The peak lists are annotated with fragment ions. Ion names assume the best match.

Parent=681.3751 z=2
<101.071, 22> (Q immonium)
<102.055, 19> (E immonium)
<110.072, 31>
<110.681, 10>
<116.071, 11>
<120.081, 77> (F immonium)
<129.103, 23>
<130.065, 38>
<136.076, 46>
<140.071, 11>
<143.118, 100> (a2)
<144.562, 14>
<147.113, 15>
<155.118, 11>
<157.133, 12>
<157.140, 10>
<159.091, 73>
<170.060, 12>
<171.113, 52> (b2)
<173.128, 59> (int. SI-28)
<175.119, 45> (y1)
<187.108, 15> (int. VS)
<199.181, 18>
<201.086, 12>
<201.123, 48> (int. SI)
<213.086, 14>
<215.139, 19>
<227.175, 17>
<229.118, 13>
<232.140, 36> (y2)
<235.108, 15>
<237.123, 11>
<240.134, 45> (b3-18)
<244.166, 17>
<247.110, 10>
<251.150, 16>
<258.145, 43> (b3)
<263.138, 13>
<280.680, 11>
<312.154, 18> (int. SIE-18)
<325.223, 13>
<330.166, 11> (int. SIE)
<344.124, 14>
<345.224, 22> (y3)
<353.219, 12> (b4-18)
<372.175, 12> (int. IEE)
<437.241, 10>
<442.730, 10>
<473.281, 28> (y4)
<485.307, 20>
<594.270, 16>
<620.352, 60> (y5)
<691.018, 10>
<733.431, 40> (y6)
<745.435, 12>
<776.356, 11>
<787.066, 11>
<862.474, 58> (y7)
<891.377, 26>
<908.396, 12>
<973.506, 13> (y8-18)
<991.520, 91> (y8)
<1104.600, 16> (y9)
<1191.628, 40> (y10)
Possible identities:
  AVSIEELFQIGR, probability 99%
Theoretical neutral mass: 1360.7351 Da; Intensity explained: 60%; From protein: Macro domain-containing protein (parp9, A0A8P4JZX6); Residues: 531-542; Neutral mass: 1360.736 Da; Order taken from the database: A1-V2

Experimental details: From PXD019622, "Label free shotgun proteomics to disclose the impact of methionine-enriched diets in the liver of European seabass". The sample analysed here came from Dicentrarchus labrax. enzyme=trypsin. Recorded on Q Exactive.